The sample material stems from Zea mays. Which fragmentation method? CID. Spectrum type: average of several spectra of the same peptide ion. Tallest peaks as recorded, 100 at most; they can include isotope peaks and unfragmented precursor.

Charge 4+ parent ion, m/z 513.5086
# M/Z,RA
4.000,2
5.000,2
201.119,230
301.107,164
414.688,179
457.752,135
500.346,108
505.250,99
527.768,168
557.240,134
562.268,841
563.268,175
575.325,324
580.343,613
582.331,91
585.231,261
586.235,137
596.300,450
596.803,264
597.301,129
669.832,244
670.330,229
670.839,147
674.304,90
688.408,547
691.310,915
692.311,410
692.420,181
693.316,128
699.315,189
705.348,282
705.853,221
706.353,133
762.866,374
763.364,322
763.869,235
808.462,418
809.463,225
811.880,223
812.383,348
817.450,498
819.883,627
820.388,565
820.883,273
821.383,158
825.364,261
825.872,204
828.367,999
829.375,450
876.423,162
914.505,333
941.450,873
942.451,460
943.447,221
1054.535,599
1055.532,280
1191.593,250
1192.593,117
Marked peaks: 301.11 (int. NDA), 414.69 (y7++), 505.25 (y4+), 527.77 (y9++), 562.27 (y5+), 563.27 (y5+ iso1), 596.30 (y10++), 596.80 (y10++ iso1), 597.30 (y10++ iso2), 669.83 (y11++), 670.33 (y11++ iso1), 670.84 (y11++ iso2), 691.31 (y6+), 692.31 (y6+ iso1), 693.32 (y6+ iso2), 705.35 (y12++), 705.85 (y12++ iso1), 706.35 (y12++ iso2), 762.87 (y13++), 763.36 (y13++ iso1), 763.87 (y13++ iso2), 819.88 (y14++), 820.39 (y14++ iso1), 820.88 (y14++ iso2), 821.38 (y14++ iso3), 828.37 (y7+), 829.38 (y7+ iso1), 876.42 (y15++), 941.45 (y8+), 942.45 (y8+ iso1), 943.45 (y8+ iso2), 1054.54 (y9+), 1055.53 (y9+ iso1), 1191.59 (y10+), 1192.59 (y10+ iso1)
Best candidate: LADINDAFHLLHEGGC[+57.0215]LR - very high
Modifications: carbamidomethylation on C16
Theoretical neutral mass: 2050.0054 Da
Species: Zea mays